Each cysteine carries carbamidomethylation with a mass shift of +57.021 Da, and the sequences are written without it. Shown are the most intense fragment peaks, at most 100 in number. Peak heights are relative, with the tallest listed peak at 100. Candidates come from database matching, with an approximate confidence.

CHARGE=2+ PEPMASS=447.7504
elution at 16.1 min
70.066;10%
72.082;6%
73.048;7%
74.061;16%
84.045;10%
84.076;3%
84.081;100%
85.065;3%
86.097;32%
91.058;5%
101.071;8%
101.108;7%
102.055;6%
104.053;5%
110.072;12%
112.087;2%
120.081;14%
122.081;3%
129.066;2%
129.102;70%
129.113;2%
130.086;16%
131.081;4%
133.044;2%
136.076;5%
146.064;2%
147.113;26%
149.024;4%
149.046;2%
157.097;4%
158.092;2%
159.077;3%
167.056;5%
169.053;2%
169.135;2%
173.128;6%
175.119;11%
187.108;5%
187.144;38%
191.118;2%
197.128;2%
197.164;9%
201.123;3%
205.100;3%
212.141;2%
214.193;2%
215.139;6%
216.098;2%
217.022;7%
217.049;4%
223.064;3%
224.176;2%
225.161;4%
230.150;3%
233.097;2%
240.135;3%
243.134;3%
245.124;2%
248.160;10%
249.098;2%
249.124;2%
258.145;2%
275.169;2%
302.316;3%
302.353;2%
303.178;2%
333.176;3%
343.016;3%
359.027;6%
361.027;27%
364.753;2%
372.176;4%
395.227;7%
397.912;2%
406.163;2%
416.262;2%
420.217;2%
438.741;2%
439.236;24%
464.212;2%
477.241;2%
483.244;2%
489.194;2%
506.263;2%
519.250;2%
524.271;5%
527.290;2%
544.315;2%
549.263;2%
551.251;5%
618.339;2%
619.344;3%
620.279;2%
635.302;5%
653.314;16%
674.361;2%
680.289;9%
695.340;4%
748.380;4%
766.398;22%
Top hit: KLEEFTK (99%)
Error: +0.5 ppm
Precursor neutral mass: 893.486 Da
Order not fixed by the main ion series: none
Explained peaks:
74.06: immonium T
84.05: immonium E-H2O
84.08: immonium K-NH3
86.10: immonium L/I
101.11: a1
102.06: immonium E
120.08: immonium F
129.10: y1-H2O
130.09: y1-NH3
147.11: y1
214.19: a2
224.18: b2-H2O
225.16: b2-NH3
230.15: y2-H2O
248.16: y2
372.18: int LEE
395.23: y3
406.16: int EEF
438.74: p-H2O²⁺
439.24: p-NH3²⁺
483.24: b4-NH3
506.26: y4-H2O
524.27: y4
635.30: y5-H2O
653.31: y5
748.38: b6
766.40: y6

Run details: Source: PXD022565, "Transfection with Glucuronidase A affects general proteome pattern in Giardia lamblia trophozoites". The sample analysed here came from Giardia duodenalis assemblage B. Digestion enzyme: trypsin. Spectra from Q Exactive HF, fragmentation method HCD.